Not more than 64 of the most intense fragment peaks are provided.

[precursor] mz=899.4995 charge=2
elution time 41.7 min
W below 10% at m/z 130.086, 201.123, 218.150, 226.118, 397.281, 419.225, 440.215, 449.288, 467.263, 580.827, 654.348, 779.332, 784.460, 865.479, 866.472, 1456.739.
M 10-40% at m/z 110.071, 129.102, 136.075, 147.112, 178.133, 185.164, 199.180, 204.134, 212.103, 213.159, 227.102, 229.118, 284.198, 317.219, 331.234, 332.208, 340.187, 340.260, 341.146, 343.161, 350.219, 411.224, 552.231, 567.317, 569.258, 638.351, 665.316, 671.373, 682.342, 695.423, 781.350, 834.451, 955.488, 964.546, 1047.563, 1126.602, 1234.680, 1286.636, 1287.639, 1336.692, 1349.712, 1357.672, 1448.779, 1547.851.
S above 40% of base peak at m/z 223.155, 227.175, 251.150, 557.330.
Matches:
* HIVVNGS[Formyl]VVNIASYAVK (85%)
Modifications: formylation on S7
Chemical formula: C81H132N22O24
Monoisotopic mass: 1796.9785 Da
Backbone bonds with an ion: 10 of 16
Observed mass: 1796.984 Da
Order taken from the database: H1-I2, N5-V8, S13-Y14, A15-V16
Peak labels: y1 at 147.11, y3 at 317.22, y5 at 567.32, y6 at 638.35, y8 at 865.48, y9 at 964.55, y13 at 1349.71, y14 at 1448.78, y15 at 1547.85, b2 at 251.15, b3 at 350.22, b4 at 449.29, b8 at 834.45, b9++ at 467.26, b10 at 1047.56, b11++ at 580.83, y1-H2O at 129.10, y1-NH3 at 130.09, b3-H2O at 332.21, a2 at 223.16, H immonium at 110.07, Y immonium at 136.08

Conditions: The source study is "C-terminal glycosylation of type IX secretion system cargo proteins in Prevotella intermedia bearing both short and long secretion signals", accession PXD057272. The sample was sourced from Prevotella intermedia ATCC 25611 = DSM 20706. Sample details: strain: ATCC 25611; medium: brain-heart infusion and tryptic soy broth with hemin, vitamin K and cysteine; time: 24 h growth. Cleavage enzyme: trypsin. For these measurements the instrument was Orbitrap Fusion Lumos.